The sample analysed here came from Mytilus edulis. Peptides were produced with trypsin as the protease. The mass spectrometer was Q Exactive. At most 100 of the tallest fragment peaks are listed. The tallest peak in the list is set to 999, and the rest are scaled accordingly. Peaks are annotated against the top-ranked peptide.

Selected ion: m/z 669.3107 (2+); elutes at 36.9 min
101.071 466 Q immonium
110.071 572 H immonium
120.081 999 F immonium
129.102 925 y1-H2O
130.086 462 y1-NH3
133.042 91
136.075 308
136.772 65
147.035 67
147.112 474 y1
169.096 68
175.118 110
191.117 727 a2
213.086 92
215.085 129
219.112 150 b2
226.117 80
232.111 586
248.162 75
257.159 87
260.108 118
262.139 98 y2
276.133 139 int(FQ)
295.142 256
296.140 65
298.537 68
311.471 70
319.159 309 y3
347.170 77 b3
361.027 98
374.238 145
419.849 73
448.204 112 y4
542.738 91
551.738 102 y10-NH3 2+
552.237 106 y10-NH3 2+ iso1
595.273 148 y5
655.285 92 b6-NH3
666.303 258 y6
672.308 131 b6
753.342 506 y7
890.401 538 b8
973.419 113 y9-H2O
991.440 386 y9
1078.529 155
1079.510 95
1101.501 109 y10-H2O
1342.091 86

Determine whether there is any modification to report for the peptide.
No, none to report.

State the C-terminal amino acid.
Lysine, symbol K.

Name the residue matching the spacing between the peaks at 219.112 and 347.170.
Delta = 128.058; match: glutamine (Q) (residue mass 128.059).

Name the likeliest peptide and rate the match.
AFQTHSAFEGDK, 0.99

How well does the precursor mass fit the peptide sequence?
m/z calculated: 669.3097. Resulting error: +1.5 ppm.

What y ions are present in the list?
y1, y2, y3, y4, y5, y6, y7 and y9.

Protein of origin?
Eukaryotic translation initiation factor 4E type 3-A,Eukaryotic translation initiation factor 4E type 3,Eukaryotic translation initiation factor 4E type 3-B (MEDL_7321, A0A8S3Q9E3), residues 138 to 149.

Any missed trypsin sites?
Zero.